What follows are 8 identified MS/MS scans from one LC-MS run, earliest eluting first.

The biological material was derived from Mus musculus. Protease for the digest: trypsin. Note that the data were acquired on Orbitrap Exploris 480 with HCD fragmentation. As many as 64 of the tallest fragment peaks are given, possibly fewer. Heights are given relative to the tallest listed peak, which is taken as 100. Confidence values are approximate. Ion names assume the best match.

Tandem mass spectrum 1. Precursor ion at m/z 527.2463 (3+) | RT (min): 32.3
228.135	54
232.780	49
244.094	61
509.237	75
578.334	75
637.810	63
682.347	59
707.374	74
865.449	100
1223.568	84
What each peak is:
y5+ 578.334
y6+ +E 707.374
y8+ +SA 865.449
y11+ +DEN 1223.568
b2+ +LN 228.135
internal NE 244.094
Peptide: LNEDENSAEMATKK [fairly confident, 90%]
Neutral mass: 1578.717 Da

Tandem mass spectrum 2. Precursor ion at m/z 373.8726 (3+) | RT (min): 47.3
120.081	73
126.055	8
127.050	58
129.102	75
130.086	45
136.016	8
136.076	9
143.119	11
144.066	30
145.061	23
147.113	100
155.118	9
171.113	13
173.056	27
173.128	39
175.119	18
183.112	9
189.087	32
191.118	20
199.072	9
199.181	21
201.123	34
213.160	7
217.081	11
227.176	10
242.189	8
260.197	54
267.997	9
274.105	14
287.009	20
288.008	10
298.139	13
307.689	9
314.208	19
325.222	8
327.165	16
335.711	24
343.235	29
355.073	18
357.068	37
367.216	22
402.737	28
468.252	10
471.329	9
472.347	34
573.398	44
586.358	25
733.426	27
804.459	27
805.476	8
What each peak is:
y1+ +K 147.113
y3+ +PV 343.235
y4+ +K 471.329
y5+ +D 586.358
y6+ +F 733.426
y6++ 367.216
y7+ +A 804.459
y7++ 402.737
b2+ +DT 217.081
y1-H2O+ 129.102
y1-NH3+ 130.086
y3-H2O+ 325.222
b2-H2O+ 199.072
b3-H2O+ 298.139
a2+ 189.087
F immonium 120.081
Peptide: DTVAFDKPVK [confident, 99%]
Neutral mass: 1118.596 Da

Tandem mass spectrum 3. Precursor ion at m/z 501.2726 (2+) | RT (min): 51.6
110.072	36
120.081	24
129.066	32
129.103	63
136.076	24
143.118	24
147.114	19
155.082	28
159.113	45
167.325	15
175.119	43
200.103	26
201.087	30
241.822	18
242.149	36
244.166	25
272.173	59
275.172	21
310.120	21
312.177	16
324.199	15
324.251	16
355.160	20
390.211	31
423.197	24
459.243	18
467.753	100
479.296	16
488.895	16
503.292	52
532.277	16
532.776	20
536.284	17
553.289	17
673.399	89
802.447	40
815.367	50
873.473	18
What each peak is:
y1+ +R 175.119
y3+ +TN 390.211
y4+ +L 503.292
y6+ +GI 673.399
y7+ +E 802.447
y8+ +A 873.473
b2+ +AG 129.066
b3+ +A 200.103
Peptide: AGAEGILTNR [confident, 99%]
Neutral mass: 1000.531 Da

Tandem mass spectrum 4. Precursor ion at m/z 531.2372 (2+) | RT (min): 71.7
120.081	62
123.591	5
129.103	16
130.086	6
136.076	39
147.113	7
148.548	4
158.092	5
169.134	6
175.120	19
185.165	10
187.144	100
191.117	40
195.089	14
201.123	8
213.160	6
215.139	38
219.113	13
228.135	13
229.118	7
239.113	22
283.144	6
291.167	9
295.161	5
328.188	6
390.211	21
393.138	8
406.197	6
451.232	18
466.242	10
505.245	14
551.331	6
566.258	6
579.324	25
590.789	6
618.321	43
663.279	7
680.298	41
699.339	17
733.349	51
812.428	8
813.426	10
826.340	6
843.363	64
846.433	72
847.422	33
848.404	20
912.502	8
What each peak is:
y1+ +R 175.120
y3+ +FE 451.232
y4+ +D 566.258
y5+ +N 680.298
y6+ +Y 843.363
b2+ +AF 219.113
y1-NH3+ 158.092
y5-NH3+ 663.279
y6-NH3+ 826.340
a2+ 191.117
internal YND 393.138
F immonium 120.081
Y immonium 136.076
Peptide: AFYNDFER [confident, 99%]
Neutral mass: 1060.460 Da

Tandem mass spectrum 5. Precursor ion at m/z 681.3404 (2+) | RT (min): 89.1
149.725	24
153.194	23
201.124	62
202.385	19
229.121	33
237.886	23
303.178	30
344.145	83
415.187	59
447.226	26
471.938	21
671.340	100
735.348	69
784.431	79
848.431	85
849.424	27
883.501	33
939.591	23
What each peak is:
y3+ +GAR 303.178
y7+ 735.348
y8+ +L 848.431
b2+ +DL 229.121
b3+ +D 344.145
b4+ +A 415.187
y8-CH4SO+ 784.431
y9-CH4SO+ 883.501
a2+ 201.124
Peptide: DLDAVLGVM[Oxidation]EGAR [confident, 99%]
Neutral mass: 1360.666 Da

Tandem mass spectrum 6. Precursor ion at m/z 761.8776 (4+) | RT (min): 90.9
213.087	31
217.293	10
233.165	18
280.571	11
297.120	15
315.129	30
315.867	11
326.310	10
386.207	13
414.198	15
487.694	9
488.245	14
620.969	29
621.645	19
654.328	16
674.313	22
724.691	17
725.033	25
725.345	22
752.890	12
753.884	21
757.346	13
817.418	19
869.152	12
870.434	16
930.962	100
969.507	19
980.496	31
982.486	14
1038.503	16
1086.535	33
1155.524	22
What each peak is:
y4+ 488.245
y6+ +GE 674.313
y10+ 1155.524
y13++ +HVI 752.890
y16++ +PQM 930.962
y16+++ 620.969
y17++ +V 980.496
y19++ +PD 1086.535
y19+++ 724.691
b4+ 315.129
b5+ +V 414.198
b4-H2O+ 297.120
a5+ 386.207
internal PD 213.087
Peptide: GGAEVQIFAPDVPQMHVIDHTKGEPSER [fairly confident, 90%]
Neutral mass: 3043.481 Da

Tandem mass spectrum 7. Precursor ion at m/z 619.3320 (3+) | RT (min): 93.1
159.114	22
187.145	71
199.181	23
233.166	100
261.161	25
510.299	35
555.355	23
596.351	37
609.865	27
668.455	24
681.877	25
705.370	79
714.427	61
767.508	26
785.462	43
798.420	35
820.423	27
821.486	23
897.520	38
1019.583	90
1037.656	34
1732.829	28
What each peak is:
y7+ 714.427
y8+ +A 785.462
y10+ +PH 1019.583
y10++ 510.299
y13++ +FNE 705.370
y15++ +SV 798.420
b2+ +FL 261.161
a2+ 233.166
Peptide: FLSVFNEPHAGVIQAAR [fairly confident, 90%]
Neutral mass: 1854.974 Da

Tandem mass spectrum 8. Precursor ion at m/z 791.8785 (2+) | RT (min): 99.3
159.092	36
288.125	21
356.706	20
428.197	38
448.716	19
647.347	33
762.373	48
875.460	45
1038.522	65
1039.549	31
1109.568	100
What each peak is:
y6+ 647.347
y7+ +D 762.373
y8+ +L 875.460
y9+ +Y 1038.522
y10+ +A 1109.568
W immonium 159.092
Peptide: ETGWAYLDLSTNGR [fairly confident, 90%]
Neutral mass: 1581.742 Da